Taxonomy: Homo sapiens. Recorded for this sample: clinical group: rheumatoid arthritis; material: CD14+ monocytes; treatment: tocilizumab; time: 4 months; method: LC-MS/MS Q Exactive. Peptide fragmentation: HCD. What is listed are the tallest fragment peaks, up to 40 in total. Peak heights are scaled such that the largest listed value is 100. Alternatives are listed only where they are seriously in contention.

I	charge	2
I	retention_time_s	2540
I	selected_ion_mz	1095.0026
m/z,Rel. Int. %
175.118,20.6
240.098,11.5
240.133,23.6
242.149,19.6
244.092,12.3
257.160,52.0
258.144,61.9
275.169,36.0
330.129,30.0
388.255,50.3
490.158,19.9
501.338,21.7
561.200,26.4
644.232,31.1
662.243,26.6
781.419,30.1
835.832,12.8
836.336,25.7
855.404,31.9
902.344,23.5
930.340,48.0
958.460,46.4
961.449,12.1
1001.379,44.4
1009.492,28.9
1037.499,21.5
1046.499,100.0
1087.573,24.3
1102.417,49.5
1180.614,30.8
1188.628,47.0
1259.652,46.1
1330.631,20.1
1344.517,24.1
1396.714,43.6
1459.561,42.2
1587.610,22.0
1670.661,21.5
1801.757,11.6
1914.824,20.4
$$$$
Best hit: DDVC[Carbamidomethyl]ATMHATGGGADQTLLQK
Chance of being right: 99%
PTMs: carbamidomethylation on C4 | Formula: C88H145N27O34S2 | Bond coverage: 15 of 20 | Neutral mass: 2187.991 Da | Residues the ladder does not order: D2-V3, G11-A14, Q20-K21
Matched peaks: y2 (275.169); y3 (388.255); y4 (501.338); y11 (1087.573); y12 (1188.628); y13 (1259.652); y14 (1396.714); y20²⁺ (1037.499); b3 (330.129); b4 (490.158); b5 (561.200); b6 (662.243); b8 (930.340); b9 (1001.379); b10 (1102.417); b14 (1344.517); b15 (1459.561); b16 (1587.610); b18 (1801.757); b19 (1914.824); y2-H2O (257.160); y2-NH3 (258.144); b6-H2O (644.232); b17-H2O (1670.661); b17-H2O²⁺ (835.832); a8 (902.344); int(LQ) (242.149); int(DQ) (244.092); b17-H2O²⁺ M+1 (836.336)